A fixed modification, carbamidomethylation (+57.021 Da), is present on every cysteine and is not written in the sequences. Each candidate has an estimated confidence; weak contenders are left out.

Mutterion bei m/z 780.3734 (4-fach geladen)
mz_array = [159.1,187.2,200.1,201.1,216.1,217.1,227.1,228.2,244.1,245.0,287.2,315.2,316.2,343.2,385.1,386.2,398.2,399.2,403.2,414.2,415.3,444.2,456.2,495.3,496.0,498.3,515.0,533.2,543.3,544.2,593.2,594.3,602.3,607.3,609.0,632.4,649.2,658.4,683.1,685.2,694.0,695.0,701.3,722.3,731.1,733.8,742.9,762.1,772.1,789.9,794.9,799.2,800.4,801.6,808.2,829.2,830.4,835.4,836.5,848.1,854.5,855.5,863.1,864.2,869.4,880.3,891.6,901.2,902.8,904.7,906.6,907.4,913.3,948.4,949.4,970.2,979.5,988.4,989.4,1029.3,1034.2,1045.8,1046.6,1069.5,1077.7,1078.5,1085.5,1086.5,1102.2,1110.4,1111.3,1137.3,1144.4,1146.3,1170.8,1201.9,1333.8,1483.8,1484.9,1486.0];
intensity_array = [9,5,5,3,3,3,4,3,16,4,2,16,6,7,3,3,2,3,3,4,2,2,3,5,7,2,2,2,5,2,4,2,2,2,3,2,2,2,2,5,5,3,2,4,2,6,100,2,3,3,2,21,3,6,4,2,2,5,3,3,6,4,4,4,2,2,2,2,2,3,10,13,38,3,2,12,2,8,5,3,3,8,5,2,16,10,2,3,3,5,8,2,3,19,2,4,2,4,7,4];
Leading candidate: DQAVESAQAEDYSQLPGEDHILEHLPAR
P(correct): 99%
Molecular formula: C133H204N38O49
Monoisotopic mass: 3117.4639 Da
Mass error: +0.2 ppm
Share of listed intensity explained: 40%
Organism: Homo sapiens
Precursor neutral mass: 3117.464 Da
Order not shown by the fragments: D1-Q2, E5-A7, Q8-E10, P16-D19, H20-I21, P26-R28
Matched peaks:
343.2  y3
456.2  y4
593.2  y5
722.3  y6
835.4  y7
1085.5  y9
1483.8  y13
742.9  y13 2+
799.2  y14 2+
863.1  y15 2+
906.6  y16 2+
988.4  y17 2+
1045.8  y18 2+
244.1  b2
315.2  b3
414.2  b4
701.3  b7
1144.4  b11
227.1  b2-NH3
216.1  a2
287.2  a3
836.5  y7 M+1

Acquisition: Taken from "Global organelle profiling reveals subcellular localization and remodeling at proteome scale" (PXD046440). The study covers Homo sapiens and Human coronavirus OC43. Protein digestion was performed with trypsin. Mass spectrometer Orbitrap Fusion Lumos, fragmentation HCD. The fragment scans are low resolution (about ±0.5 m/z).